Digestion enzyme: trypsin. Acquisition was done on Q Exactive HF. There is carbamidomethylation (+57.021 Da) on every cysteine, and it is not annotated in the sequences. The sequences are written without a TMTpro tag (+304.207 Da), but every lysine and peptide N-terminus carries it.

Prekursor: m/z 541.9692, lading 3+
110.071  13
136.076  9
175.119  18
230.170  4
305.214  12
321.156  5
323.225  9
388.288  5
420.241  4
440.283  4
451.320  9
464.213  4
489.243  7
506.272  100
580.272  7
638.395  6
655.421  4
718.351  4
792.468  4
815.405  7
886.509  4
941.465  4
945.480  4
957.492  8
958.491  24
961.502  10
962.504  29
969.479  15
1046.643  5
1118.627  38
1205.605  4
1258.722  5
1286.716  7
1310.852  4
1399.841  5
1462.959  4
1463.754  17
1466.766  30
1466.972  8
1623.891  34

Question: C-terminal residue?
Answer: Arginine (R)

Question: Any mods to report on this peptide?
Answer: Nope.

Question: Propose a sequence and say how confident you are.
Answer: PPRPGPPDPAYR (prob. 0.99)

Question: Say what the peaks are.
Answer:
- immonium Y, 136.08
- y1, 175.12
- tag ion, 305.21
- y2-NH3, 321.16
- PGPPD internal, 464.21
- y4-NH3, 489.24
- y4, 506.27
- b3-NH3, 638.40
- b3, 655.42
- y6, 718.35
- b5-NH3, 792.47
- y7, 815.41
- y9, 969.48
- b8, 1118.63
- y11-NH3, 1205.61
- a10, 1258.72
- b10, 1286.72
- precursor, 1623.89

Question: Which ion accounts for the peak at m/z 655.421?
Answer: m/z 655.421 represents b3, namely the first 3 residues (PPR), charge 1+.

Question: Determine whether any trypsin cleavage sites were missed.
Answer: None.